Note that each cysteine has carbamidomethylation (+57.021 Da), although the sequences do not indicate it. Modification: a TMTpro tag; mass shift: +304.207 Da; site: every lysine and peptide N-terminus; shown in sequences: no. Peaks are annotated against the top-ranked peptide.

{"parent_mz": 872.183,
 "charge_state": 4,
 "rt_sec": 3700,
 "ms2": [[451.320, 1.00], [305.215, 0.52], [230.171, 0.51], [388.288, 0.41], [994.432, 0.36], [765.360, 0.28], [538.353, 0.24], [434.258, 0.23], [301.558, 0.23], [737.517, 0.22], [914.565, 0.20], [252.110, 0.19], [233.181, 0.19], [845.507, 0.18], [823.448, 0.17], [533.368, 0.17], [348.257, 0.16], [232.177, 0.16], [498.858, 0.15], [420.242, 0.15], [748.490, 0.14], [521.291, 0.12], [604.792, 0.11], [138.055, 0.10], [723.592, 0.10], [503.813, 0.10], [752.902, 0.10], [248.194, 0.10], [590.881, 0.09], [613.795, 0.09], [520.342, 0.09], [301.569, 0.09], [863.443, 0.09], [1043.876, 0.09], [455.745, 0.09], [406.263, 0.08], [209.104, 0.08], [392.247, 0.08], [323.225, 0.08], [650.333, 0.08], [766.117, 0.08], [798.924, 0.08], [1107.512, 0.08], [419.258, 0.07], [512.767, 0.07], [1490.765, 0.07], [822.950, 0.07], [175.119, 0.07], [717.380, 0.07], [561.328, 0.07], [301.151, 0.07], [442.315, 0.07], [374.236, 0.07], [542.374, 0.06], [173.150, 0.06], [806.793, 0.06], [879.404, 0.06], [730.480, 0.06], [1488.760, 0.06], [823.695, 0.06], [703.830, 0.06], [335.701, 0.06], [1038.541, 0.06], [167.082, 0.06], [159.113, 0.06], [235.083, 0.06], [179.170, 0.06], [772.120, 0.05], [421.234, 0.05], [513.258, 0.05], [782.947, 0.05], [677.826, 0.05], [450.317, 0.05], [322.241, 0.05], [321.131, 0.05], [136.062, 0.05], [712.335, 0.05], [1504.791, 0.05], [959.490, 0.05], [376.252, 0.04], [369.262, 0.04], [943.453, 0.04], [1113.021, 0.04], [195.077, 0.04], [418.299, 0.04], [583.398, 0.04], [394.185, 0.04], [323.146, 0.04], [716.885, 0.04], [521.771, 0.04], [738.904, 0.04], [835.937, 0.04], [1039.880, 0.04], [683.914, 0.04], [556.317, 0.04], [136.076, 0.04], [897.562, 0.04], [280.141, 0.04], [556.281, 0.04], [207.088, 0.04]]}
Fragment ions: y1 (451.320), cleaved tag (305.215), b6 (994.432), b4 (765.360), b1 (434.258), y4-H3PO4++ (533.368), y3++ (498.858), b2 (521.291), y5-H3PO4++ (590.881), b10++ (863.443), a1 (406.263), b3 (650.333), b9++ (798.924), b7 (1107.512), y2++ (442.315), b5 (879.404), b15-H3PO4++ (1113.021), y7-H3PO4++ (683.914)
Hits:
- ESEDNDLGKES(ph)EGEDS(ph)LKK, probability 0.99
Calculated mass: 3484.7006 Da; Share of listed intensity explained: 33%; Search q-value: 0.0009; Protein's organism: Mus musculus; Precursor neutral mass: 3484.703 Da; Residues whose order the peaks leave open: G8-K9, S11-S16

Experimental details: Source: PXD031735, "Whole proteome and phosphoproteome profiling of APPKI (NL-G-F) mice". The sample analysed here came from Mus musculus. Conditions of this sample: material: brain. Proteins were proteolysed with trypsin. Acquired on Q Exactive HF with HCD.